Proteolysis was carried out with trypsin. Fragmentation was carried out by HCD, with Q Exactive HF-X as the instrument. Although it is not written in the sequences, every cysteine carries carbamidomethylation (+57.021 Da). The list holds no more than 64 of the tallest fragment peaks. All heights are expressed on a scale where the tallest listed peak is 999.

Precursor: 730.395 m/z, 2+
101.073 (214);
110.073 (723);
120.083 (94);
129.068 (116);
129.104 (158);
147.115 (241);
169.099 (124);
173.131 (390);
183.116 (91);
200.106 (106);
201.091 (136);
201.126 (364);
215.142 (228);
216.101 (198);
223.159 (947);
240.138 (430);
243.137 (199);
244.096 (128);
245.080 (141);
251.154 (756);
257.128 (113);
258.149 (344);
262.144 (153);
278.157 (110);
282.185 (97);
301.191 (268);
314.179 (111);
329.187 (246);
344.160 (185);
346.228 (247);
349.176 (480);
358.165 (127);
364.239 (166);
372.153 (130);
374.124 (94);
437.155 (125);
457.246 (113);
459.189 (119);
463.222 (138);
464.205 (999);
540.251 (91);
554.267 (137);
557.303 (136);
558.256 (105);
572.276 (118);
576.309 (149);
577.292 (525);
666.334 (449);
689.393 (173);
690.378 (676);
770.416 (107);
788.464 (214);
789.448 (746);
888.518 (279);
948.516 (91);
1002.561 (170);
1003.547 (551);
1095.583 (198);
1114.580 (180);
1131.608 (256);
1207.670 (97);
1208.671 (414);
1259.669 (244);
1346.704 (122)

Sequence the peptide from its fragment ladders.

Neutral precursor mass: 1458.775 Da, from m/z 730.395 at charge 2+.

From the C-terminus, the y series, with water plus one proton (19.018) as its origin:
y1 147.115: +128.097 = K
y2 262.144: +115.029 = D
y3 349.176: +87.032 = S
y4 464.205: +115.029 = a mass that would fit D
y5 577.292: +113.087 = L/I
y6 690.378: +113.086 = L/I
y7 789.448: +99.070 = V
y8 888.518: +99.070 = V
y9 1003.547: +115.029 = D
y10 1131.608: +128.061 = Q
y? 1259.669: +128.061 = possibly Q, or A + G (order not shown)
y? 1346.704: +87.035 = S
From the last y ion to the intact peptide (MH+): 113.08 = L/I

b fragments, read from the N-terminus, starting with one proton (1.007):
b2 201.126: +200.119 = possibly L/I + S, or T + V (order not shown)
b3 258.149: +57.023 = G
b4 329.187: +71.038 = A
b5 457.246: +128.059 = Q
b6 572.276: +115.030 = D
b8 770.416: +198.140 = a mass that would fit V + V

From these steps alone: LSGAQDVVLL<gap 115.029>SDK. Any L could be I.

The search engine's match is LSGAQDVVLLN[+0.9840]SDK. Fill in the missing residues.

N[+0.9840] accounts for the 115.029 gap (calc. 115.027).
Calculated mass 1458.757 Da; observed 1458.775 Da.

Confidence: secure
Identified fragments: 464.205 -> y4 | 789.448 -> y7 | 690.378 -> y6 | 1003.547 -> y9 | 577.292 -> y5 | 349.176 -> y3 | 240.138 -> b3-18 | 173.131 -> a2 | 201.126 -> b2 | 258.149 -> b3 | 888.518 -> y8 | 301.191 -> a4 | 1131.608 -> y10 | 329.187 -> b4 | 1259.669 -> y12 | 147.115 -> y1 | 101.073 -> imm Q | 216.101 -> SGA internal | 344.160 -> SGAQ internal | 1114.580 -> y10-17 | 129.104 -> y1-18 | 262.144 -> y2 | 554.267 -> b6-18 | 557.303 -> y10-18^2 | 244.096 -> QD internal | 1346.704 -> y13 | 572.276 -> b6 | 129.068 -> GA internal | 257.128 -> GAQ internal | 457.246 -> b5 | 770.416 -> b8 | 200.106 -> AQ internal | 183.116 -> b2-18